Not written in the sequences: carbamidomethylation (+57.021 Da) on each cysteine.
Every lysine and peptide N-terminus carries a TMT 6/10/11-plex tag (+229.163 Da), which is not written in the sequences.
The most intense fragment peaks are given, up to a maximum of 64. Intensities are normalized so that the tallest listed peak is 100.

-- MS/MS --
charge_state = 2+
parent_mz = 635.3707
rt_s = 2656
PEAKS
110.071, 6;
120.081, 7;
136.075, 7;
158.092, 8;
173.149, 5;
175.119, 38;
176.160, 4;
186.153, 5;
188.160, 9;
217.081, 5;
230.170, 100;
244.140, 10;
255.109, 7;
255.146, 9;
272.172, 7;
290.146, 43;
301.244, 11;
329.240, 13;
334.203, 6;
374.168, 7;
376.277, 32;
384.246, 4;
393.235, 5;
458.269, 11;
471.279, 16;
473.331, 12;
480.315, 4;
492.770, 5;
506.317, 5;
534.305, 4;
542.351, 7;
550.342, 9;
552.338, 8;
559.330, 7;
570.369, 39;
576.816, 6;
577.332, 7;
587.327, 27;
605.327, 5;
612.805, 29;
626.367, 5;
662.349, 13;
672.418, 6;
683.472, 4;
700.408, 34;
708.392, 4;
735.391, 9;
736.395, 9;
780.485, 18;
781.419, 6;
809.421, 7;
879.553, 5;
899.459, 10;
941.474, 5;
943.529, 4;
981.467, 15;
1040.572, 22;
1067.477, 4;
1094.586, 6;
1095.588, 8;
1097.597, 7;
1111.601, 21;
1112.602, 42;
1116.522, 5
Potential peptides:
1. PGSVPIVSER, 0.99
PTMs: only the fixed ones
Molecular formula: C53[13C]4H97N14[15N]O17
Theoretical neutral mass: 1268.7291 Da
Share of listed intensity explained: 30%
Backbone bonds with an ion: 7 of 9
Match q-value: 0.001
Protein match: DDB1- and CUL4-associated factor 13 (Dcaf13, Q6PAC3)
Position in protein: 427-436
Organism: Mus musculus
Observed mass: 1268.727 Da
Peak labels:
y1 +R: 175.119
y6: 700.408
y9 +GSV: 943.529
b2 +PG: 384.246
b3 +S: 471.279
b6 +VPI: 780.485
b7 +V: 879.553
y1-NH3: 158.092
y3-NH3: 374.168
b4-H2O: 552.338
p-H2O++: 626.367
whole tag: 230.170

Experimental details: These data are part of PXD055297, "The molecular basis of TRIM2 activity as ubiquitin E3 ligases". Species in the dataset: Homo sapiens and Mus musculus. Experimental condition: method: TMT isobaric labelling, high pH reversed-phase fractionation, nanoLC-MS/MS DDA; fraction: fraction 10. The protein sample was treated with trypsin for digestion. Fragmented using HCD.